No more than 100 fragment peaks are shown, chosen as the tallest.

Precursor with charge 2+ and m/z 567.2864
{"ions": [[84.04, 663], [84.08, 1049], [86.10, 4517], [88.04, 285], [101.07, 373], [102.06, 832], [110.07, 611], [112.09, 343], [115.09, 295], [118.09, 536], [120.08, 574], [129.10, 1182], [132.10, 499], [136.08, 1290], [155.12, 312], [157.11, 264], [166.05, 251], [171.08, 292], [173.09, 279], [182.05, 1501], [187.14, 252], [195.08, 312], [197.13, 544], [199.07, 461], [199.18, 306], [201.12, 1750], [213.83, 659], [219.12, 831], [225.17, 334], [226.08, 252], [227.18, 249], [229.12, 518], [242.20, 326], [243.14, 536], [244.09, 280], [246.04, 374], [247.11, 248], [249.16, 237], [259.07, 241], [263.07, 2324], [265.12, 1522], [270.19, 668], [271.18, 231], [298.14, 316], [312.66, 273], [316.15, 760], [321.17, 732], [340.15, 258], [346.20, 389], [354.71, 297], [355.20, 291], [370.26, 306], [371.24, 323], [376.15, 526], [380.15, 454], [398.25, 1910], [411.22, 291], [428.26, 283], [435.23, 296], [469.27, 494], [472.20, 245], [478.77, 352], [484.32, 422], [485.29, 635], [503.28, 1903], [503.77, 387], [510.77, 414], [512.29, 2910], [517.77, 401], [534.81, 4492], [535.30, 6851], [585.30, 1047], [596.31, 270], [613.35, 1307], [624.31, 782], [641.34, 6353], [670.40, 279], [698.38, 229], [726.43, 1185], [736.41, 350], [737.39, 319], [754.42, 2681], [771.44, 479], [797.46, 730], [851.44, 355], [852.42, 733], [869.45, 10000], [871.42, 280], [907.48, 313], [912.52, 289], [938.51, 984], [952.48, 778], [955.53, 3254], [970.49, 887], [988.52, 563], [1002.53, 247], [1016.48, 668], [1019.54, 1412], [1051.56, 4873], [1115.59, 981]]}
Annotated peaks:
- 118.09: y1
- 265.12: y2
- 380.15: y3
- 270.19: b2
- 398.25: b3
- 512.29: b4
- 641.34: b5
- 321.17: b5(2+)
- 754.42: b6
- 869.45: b7
- 435.23: b7(2+)
- 201.12: y2-CH4SO
- 247.11: y2-H2O
- 316.15: y3-CH4SO
- 624.31: b5-NH3
- 312.66: b5-NH3(2+)
- 736.41: b6-H2O
- 851.44: b7-H2O
- 852.42: b7-NH3
- 242.20: a2
- 370.26: a3
- 613.35: a5
- 726.43: a6
- 376.15: internal LDM(+15.99)
- 84.04: imm(E-H2O)
- 86.10: imm(L/I)
- 88.04: imm(D)
- 101.07: imm(Q)
- 102.06: imm(E)
- 112.09: imm(R-NH3)
Best match: RLQNELDM(+15.99)V (99%)
Modified residues: oxidation on M8
Chemical formula: C46H80N14O17S
Precursor mass error: +3.2 ppm
Matched intensity: 44%
Bonds covered: 7 of 8
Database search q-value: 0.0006
Taxon: Homo sapiens
Precursor neutral mass: 1132.558 Da

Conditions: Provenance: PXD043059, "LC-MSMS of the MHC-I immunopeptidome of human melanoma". This sample is of Homo sapiens origin. Sample conditions: extract: MHC class I immunoprecipitated peptides. The peptides went into the measurement without being digested by a protease. Measurements were performed with orbitrap as the instrument.